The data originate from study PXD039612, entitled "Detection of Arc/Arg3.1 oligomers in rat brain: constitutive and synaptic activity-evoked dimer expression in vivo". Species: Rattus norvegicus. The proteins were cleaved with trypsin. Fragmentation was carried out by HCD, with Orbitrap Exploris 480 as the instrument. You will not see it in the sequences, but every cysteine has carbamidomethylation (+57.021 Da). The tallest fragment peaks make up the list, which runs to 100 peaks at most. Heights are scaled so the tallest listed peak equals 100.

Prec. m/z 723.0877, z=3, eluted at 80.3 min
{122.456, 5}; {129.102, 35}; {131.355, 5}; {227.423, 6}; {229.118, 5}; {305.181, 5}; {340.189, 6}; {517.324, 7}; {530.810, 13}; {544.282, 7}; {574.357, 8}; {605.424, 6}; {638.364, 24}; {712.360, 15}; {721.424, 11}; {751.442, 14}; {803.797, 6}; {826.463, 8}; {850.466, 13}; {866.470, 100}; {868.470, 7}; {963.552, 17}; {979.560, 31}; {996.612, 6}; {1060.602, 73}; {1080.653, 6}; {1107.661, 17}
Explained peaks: y3 (305.181); y6 (574.357); y7 (721.424); y8 (850.466); y9 (963.552); y10 (1060.602); y10²⁺ (530.810); b6 (638.364); b7 (751.442); b8 (866.470); b9 (979.560); b10 (1107.661); y1-H2O (129.102); int. ID (229.118); int. PIE (340.189)
Best match: RPSSPLIDIKPIEFGVLSAK
Certainty: confident, 99%
Molecular formula: C100H167N25O28; Calculated monoisotopic mass: 2166.2412 Da; Precursor error: +0.0 ppm; Bond coverage: 10 of 19; Source protein: Synaptotagmin-17 (Syt17, Q62807); Protein positions: 116-135; Residues the ladder does not order: R1-L6, G15-L17, S18-K20